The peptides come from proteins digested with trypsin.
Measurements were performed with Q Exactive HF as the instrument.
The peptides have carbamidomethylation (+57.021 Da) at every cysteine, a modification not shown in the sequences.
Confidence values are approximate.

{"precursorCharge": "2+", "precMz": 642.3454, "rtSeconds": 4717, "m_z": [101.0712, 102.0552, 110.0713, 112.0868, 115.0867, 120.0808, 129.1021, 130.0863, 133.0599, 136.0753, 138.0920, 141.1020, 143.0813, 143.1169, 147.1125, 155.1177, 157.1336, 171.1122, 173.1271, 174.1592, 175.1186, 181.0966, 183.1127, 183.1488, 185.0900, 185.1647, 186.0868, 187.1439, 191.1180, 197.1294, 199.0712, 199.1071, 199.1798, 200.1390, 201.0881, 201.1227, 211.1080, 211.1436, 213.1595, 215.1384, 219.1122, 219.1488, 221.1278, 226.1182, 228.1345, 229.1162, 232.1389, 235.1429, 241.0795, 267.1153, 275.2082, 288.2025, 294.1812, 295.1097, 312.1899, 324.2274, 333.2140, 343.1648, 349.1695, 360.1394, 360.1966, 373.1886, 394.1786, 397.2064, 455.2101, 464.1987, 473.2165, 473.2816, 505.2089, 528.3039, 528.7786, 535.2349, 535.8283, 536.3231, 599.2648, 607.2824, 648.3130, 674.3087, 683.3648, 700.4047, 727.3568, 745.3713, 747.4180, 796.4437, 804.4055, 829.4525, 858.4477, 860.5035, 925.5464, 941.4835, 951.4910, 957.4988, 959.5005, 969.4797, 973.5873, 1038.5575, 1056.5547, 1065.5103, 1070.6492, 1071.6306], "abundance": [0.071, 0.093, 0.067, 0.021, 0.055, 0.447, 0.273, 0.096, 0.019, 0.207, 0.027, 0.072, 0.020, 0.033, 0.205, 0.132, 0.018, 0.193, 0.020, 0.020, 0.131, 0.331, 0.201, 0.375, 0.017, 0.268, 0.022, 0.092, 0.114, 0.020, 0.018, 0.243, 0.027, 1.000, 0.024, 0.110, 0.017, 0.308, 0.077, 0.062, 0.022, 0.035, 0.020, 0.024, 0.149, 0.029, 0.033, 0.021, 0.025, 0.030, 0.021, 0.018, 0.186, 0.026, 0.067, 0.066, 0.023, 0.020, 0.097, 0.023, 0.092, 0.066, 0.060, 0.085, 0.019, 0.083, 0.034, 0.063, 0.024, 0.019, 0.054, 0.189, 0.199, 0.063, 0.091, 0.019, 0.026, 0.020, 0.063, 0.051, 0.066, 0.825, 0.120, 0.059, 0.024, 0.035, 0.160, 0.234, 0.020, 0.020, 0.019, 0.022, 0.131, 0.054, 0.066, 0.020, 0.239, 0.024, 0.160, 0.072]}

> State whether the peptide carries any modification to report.
No modifications to list.

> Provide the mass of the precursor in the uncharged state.
From (m/z − 1.00728) × 2 we get 1282.676 Da.

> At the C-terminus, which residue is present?
The residue is lysine (K).

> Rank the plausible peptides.
NLPTLPIADSDK, 99%

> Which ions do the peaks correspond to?
129.10 y1-H2O, 130.09 y1-NH3, 147.11 y1, 200.14 a2, 211.11 b2-NH3, 228.13 b2, 294.18 LPT-H2O internal, 312.19 LPT internal, 324.23 LPI internal, 349.17 y3, 373.19 y7²⁺, 397.21 PIAD internal, 464.20 y4, 528.78 y10²⁺, 535.23 y5, 599.26 PIADSD internal, 648.31 y6, 727.36 y7-H2O, 745.37 y7, 858.45 y8, 941.48 y9-H2O, 959.50 y9, 1038.56 y10-H2O, 1056.55 y10

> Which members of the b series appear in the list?
b2.

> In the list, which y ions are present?
y1, y3, y4, y5, y6, y7, y8, y9 and y10.

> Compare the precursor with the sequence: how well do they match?
The calculated m/z comes out at 642.3457, for an error of -0.5 ppm.

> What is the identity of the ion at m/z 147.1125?
m/z 147.1125: y1, the last residue (K), charge 1+.